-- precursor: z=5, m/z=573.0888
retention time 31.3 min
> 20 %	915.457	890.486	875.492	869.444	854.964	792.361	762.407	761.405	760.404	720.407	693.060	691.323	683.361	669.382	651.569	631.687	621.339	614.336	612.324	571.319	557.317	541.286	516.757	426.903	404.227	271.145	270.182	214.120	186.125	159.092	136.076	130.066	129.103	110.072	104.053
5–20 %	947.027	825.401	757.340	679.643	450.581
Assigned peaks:
  104.053 imm. M
  110.072 imm. H
  136.076 imm. Y
  159.092 imm. W
  271.145 y4++
  404.227 y3
  426.903 b11+++
  450.581 b12+++
  516.757 y8++
  541.286 y4
  571.319 b10++
  612.324 y5
  683.361 y6
  691.323 y11++
  792.361 y13++
  825.401 y21+++
  869.444 y7
  915.457 b16++
Proposed peptides: {"MKKPLDLDTVHAMYADYWAAHQTR": "strong"}
Mods: none
Elemental formula: C128H193N35O36S2
Monoisotopic mass: 2860.3789 Da
Mass error: +10.0 ppm
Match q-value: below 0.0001
Order not shown by the fragments: M1-K3, P4-V10, Y14-D16, Q22-R24

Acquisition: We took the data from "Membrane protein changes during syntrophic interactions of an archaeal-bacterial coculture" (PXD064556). The study's record names Nitratidesulfovibrio vulgaris str. Hildenborough and Methanococcus maripaludis S2. Sample details: material: whole cells; medium: CCMA medium, anaerobic, 37 °C; time: stationary phase. The digesting enzyme was trypsin. Spectra from Orbitrap Exploris 480, fragmentation method HCD.